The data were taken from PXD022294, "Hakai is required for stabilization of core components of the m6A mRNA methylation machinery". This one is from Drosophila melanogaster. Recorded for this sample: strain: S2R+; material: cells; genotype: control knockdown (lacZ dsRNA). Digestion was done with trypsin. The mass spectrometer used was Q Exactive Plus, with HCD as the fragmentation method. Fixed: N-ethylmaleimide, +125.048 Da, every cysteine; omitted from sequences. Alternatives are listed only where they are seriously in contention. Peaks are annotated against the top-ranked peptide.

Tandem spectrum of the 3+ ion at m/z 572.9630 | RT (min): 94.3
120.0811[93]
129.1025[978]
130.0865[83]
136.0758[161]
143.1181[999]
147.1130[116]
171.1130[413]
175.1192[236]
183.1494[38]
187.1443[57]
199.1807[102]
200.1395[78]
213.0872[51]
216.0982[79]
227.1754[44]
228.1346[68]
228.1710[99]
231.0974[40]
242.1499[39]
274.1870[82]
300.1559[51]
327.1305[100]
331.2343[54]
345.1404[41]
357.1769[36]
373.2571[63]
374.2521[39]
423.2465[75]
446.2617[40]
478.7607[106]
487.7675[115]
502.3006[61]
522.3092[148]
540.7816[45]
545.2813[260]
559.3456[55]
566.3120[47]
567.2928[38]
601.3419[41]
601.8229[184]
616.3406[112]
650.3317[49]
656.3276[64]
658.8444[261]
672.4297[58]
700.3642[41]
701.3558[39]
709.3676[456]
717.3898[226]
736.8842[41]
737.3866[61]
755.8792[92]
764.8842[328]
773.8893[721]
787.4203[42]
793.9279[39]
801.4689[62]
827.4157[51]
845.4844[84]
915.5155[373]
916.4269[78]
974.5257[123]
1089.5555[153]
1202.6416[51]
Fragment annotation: 143.1181 a_2, 171.1130 b_2, 175.1192 y_1, 200.1395 int(NL-CO), 213.0872 int(ET-H2O), 216.0982 int(TN), 228.1346 int(NL), 231.0974 int(ET), 274.1870 y_2, 300.1559 b_3, 327.1305 int(ETN-H2O), 345.1404 int(ETN), 373.2571 y_3, 423.2465 y_7 2+, 478.7607 y_8-H2O 2+, 487.7675 y_8 2+, 502.3006 y_4, 545.2813 y_9 2+, 567.2928 precursor-NH3 3+, 601.8229 y_10 2+, 616.3406 y_5, 650.3317 y_11-NH3 2+, 658.8444 y_11 2+, 700.3642 y_6-NH3, 709.3676 y_12 2+, 717.3898 y_6, 764.8842 y_13-H2O 2+, 773.8893 y_13 2+, 845.4844 y_7, 974.5257 y_8, 1089.5555 y_9, 1202.6416 y_10
Peptide: GLETNLDEKTNEVVR
Match confidence: 0.99
Modified residues: none; Mass error: -1.1 ppm; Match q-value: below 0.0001; From protein: Liprin-alpha, isoform E (Liprin-alpha, M9PCD4); Residues: 422-436; Species: Drosophila melanogaster; Observed mass: 1715.867 Da